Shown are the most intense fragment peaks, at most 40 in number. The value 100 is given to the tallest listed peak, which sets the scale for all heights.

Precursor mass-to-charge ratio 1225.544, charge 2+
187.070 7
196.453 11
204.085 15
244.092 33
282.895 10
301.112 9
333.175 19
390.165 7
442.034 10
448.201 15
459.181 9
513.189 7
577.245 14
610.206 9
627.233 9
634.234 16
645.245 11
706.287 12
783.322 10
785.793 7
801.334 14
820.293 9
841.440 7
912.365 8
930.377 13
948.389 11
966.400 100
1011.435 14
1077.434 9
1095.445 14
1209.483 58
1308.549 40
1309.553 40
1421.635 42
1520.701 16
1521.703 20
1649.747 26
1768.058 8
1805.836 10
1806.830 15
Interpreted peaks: 333.175 [y3]; 448.201 [y4]; 577.245 [y5]; 706.287 [y6]; 966.400 [y8]; 1095.445 [y9]; 1209.483 [y10]; 1308.549 [y11]; 1421.635 [y12]; 1520.701 [y13]; 1649.747 [y14]; 1805.836 [y16]; 244.092 [b2]; 459.181 [b5]; 645.245 [b7]; 801.334 [b9]; 930.377 [b10]; 948.389 [y8-H2O]; 1077.434 [y9-H2O]; 627.233 [b7-H2O]; 783.322 [b9-H2O]; 912.365 [b10-H2O]; 1011.435 [b11-H2O]; 187.070 [int GE]; 301.112 [int GGGE]; 390.165 [int EPY]; 634.234 [int PYEED]; 1309.553 [y11 isotope]; 1521.703 [y13 isotope]; 1806.830 [y16 isotope]
Proposed sequence: DQTGGGEGVEVLVNEPYEEDGEK - very high, 99%
Mods: none | Molecular formula: C102H156N26O44 | Calculated monoisotopic mass: 2449.0769 Da | Protein match: Phosphatidylinositol transfer protein alpha isoform (PITPNA, A0A671Y4W1)

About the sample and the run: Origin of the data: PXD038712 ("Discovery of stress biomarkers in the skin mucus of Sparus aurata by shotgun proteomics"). The sample was obtained from Sparus aurata. Recorded for this sample: material: skin mucus; treatment: hypoxia. The protease here was trypsin. Instrument: Q Exactive.